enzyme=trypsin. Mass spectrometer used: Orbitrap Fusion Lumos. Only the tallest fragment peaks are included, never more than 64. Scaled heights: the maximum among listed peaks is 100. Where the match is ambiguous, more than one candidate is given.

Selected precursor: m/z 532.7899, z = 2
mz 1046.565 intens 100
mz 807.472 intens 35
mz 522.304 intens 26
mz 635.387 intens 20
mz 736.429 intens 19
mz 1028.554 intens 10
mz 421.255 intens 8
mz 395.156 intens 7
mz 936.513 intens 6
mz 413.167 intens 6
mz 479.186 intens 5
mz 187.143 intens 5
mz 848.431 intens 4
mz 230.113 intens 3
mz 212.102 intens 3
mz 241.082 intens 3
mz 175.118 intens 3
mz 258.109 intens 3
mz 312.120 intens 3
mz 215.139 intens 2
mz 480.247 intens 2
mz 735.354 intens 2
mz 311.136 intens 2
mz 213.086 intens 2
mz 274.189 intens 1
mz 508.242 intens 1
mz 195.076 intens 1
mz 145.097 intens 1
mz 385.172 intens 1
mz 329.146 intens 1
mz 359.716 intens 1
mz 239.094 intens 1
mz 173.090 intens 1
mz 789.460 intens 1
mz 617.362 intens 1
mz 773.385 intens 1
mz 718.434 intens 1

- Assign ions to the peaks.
  * 807.472 = y7
* 522.304 = y4
* 635.387 = y5
* 736.429 = y6
* 421.255 = y3
* 936.513 = y8
* 413.167 = b4-17
* 187.143 = int. TL-28
* 230.113 = a2
* 241.082 = b2-17
* 175.118 = y1
* 258.109 = b2
* 312.120 = b3-17
* 215.139 = int. TL
* 311.136 = b3-18
* 274.189 = y2
* 145.097 = int. AT-28
* 329.146 = b3
* 359.716 = y6-18(2+)
* 173.090 = int. AT
* 789.460 = y7-18
* 773.385 = b7-18

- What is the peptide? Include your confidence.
  1) QEATLTFVR: 99%

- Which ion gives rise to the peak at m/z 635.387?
  The ion y5 accounts for m/z 635.387: the last 5 residues (LTFVR), charge 1+.